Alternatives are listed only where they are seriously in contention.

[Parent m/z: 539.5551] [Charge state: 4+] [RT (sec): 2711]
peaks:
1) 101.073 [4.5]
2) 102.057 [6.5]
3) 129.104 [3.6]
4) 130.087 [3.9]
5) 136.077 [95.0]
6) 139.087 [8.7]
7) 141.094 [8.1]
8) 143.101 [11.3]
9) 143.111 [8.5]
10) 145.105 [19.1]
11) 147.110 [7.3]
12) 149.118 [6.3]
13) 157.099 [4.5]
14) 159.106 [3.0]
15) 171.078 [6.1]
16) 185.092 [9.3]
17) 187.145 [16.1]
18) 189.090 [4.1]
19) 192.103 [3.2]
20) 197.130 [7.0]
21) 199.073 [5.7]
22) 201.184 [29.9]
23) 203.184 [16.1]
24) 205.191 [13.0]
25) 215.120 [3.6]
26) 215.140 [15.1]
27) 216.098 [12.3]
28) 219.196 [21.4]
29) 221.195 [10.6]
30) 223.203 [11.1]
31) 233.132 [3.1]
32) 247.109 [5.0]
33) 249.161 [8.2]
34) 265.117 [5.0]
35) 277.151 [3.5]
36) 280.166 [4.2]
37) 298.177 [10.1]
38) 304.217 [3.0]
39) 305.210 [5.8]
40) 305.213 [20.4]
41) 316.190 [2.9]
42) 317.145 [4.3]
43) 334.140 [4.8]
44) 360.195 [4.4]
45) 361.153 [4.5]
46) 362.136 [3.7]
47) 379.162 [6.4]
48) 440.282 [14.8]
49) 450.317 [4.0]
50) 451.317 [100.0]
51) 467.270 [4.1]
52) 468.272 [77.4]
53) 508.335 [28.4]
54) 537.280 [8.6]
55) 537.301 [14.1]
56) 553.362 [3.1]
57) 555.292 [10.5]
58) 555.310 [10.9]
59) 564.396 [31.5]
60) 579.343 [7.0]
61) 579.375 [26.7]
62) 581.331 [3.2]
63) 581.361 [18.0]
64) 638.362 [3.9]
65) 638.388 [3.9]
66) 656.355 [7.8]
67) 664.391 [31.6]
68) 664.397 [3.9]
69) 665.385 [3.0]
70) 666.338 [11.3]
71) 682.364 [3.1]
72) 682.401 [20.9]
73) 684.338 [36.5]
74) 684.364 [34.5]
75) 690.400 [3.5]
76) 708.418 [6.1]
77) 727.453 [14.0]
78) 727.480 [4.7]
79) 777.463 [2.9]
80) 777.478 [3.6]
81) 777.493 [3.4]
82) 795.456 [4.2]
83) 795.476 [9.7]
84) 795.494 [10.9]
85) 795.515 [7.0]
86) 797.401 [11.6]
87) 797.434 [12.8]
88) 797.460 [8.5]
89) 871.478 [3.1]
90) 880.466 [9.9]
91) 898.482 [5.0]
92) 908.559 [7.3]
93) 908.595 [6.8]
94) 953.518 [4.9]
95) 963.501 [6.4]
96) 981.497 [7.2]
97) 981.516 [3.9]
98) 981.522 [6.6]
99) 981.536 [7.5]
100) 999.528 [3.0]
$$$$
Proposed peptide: (itraq8)-YSELTTLTSQYIK(itraq8)
How sure: 0.99
Elemental formula: C84[13C]14H159N21[15N]2O30; Monoisotopic mass: 2154.2034 Da; Precursor error: -5.6 ppm; Matched intensity: 41%; Bonds covered: 9 of 12; Source protein: Plectin (PYGM, A0ABI7VTX6); Taxon: Felis catus; Measured neutral mass: 2154.191 Da; Order not shown by the fragments: L7-Q10
Peak assignments: {"136.077": "immonium Y", "305.213": "whole tag", "317.145": "int TSQ", "361.153": "int SQY-H2O", "379.162": "int SQY", "440.282": "a1", "451.317": "y1", "468.272": "b1", "537.301": "b2-H2O", "555.310": "b2", "564.396": "y2", "656.355": "a3", "666.338": "b3-H2O", "684.338": "b3", "727.453": "y3", "797.434": "b4", "880.466": "b5-H2O", "898.482": "b5", "981.522": "b6-H2O", "999.528": "b6"}

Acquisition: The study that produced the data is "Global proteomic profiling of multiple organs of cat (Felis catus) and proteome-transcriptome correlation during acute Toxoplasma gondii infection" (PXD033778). Species: Felis catus. Recorded for this sample: time: 7 days post-infection. Protease used: trypsin. The measurements were made on TripleTOF 5600.